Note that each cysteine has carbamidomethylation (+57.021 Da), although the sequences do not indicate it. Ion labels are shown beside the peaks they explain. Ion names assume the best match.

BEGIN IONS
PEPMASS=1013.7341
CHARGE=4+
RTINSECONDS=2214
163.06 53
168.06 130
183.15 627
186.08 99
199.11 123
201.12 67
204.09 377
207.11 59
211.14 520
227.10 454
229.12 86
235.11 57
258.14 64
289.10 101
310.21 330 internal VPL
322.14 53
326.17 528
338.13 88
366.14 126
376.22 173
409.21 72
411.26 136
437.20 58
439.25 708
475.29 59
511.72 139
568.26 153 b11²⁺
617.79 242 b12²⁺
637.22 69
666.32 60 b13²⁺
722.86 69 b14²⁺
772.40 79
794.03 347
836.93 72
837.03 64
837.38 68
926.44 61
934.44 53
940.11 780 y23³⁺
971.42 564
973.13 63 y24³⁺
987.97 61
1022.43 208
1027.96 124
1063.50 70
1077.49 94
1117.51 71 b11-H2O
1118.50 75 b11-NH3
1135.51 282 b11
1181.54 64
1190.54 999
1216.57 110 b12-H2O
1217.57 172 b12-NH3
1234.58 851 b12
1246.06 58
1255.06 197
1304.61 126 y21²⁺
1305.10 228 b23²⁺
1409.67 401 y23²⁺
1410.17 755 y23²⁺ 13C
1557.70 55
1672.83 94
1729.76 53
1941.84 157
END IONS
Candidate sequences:
1) ADINAVNEHGNVPLHYACFWGQDQVAESGQRRWAR (confidence 0.60)
2) something unlisted (confidence 0.40)
Neutral mass: 4050.907 Da

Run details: Proteins were digested with trypsin. The fragmentation method was HCD.